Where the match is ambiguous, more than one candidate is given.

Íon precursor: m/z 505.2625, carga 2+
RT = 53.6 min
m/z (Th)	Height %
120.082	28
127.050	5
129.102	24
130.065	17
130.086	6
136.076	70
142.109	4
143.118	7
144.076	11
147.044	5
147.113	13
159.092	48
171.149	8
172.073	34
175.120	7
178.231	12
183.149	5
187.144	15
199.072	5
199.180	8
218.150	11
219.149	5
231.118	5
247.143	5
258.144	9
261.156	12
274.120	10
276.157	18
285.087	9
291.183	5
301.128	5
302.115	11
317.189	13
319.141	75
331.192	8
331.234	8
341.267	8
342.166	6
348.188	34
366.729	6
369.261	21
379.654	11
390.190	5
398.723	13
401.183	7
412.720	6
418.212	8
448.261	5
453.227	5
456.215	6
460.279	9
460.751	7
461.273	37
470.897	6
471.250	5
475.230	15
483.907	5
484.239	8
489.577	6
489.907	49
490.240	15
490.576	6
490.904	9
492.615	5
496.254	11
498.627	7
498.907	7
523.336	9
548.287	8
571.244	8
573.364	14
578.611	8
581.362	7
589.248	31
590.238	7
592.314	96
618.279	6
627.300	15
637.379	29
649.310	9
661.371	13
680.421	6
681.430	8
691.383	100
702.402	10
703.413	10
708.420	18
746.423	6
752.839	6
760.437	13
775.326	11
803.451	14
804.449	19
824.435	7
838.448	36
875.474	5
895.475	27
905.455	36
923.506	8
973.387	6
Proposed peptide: NGFVMLSNK (0.99)
Formula: C44H72N12O13S | Mass error: +4.2 ppm | Bond coverage: 8 of 8 | Neutral mass: 1008.510 Da
Marked peaks:
| m/z | ion |
|---|---|
| 120.082 | F immonium |
| 129.102 | y1-18 |
| 130.086 | y1-17 |
| 144.076 | a2 |
| 147.113 | y1 |
| 172.073 | b2 |
| 261.156 | y2 |
| 301.128 | b3-18 |
| 302.115 | b3-17 |
| 319.141 | b3 |
| 348.188 | y3 |
| 401.183 | b4-17 |
| 418.212 | b4 |
| 461.273 | y4 |
| 496.254 | prec-18^2 |
| 592.314 | y5 |
| 691.383 | y6 |
| 838.448 | y7 |
| 895.475 | y8 |

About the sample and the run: The peptides come from proteins digested with trypsin. Note that the data were acquired on Orbitrap Fusion Lumos with HCD fragmentation.